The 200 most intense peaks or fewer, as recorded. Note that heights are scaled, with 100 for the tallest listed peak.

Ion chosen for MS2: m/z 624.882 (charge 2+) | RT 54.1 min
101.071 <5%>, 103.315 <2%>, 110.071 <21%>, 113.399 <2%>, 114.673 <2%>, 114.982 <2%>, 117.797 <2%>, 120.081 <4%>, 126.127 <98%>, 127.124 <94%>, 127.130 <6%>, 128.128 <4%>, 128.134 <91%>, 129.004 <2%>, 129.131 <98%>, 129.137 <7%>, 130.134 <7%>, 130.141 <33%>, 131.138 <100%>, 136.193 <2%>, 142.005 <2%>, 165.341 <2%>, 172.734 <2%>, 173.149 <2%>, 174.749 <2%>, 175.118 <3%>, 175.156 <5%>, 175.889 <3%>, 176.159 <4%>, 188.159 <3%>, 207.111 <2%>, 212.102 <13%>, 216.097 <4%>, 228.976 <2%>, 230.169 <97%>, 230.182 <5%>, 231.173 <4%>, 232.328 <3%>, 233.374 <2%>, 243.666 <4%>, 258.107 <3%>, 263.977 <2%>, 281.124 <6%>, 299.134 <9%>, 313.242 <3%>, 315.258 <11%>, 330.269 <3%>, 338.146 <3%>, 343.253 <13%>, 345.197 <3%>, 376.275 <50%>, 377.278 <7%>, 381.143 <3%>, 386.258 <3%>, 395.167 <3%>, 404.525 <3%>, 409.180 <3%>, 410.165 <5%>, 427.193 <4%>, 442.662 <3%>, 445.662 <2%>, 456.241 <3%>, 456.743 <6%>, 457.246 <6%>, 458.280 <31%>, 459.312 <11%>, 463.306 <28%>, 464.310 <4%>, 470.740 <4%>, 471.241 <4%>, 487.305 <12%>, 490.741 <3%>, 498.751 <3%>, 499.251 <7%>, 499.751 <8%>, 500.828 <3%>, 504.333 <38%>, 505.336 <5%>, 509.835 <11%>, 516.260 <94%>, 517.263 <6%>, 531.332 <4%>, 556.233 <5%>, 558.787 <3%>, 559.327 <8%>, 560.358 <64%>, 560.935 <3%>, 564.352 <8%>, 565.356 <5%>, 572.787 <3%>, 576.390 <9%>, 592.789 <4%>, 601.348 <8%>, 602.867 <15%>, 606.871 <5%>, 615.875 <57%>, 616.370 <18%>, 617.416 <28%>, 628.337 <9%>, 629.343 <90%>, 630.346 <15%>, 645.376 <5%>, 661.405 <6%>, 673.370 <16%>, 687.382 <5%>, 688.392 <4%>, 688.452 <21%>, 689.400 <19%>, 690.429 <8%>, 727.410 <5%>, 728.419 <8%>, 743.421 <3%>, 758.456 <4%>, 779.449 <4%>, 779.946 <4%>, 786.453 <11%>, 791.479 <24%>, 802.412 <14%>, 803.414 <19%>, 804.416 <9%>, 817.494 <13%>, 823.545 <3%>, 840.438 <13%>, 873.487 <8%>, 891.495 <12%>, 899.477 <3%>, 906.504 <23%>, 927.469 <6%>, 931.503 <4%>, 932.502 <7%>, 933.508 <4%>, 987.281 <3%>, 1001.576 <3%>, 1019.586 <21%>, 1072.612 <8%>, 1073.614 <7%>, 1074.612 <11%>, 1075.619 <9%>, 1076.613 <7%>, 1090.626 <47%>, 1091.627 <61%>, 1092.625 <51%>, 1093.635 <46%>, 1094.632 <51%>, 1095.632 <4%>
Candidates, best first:
* (tmt)-IDTNLSK(tmt): 99%
Mods: a TMT 6/10/11-plex tag on the N-terminus and a TMT 6/10/11-plex tag on K7
Formula: C49[13C]8H99N11[15N]2O17
Theoretical neutral mass: 1247.7491 Da
Matched intensity: 45%
Bonds covered: 6 of 6
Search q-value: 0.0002
Protein: Succinate dehydrogenase [ubiquinone] iron-sulfur subunit, mitochondrial (SDHB, A0ABI7ZAK4)
Position in protein: 118-124
Protein's organism: Felis catus
Peaks accounted for:
126.127: tag reporter
127.124: tag reporter
127.130: tag reporter
128.128: tag reporter
128.134: tag reporter
129.131: tag reporter
129.137: tag reporter
130.134: tag reporter
130.141: tag reporter
131.138: tag reporter
230.169: cleaved tag
231.173: cleaved tag 13C
315.258: a1
343.253: b1
376.275: y1
377.278: y1 13C
458.280: b2
463.306: y2
464.310: y2 13C
531.332: a3
559.327: b3
576.390: y3
615.875: parent-H2O^2
645.376: a4
673.370: b4
690.429: y4
758.456: a5
786.453: b5
791.479: y5
873.487: b6
906.504: y6
Probable second peptide in the scan: (tmt)-DLTQDHGFYTSK(tmt), charge 3, m/z 624.00; its peaks: y3 564.352, b4 687.382, b5 802.412, y6 931.503

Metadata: The sample was sourced from Felis catus. Sample conditions: material: kidney cortex. The peptides result from digestion with trypsin. Tandem mass spectra were obtained on Orbitrap Fusion Lumos.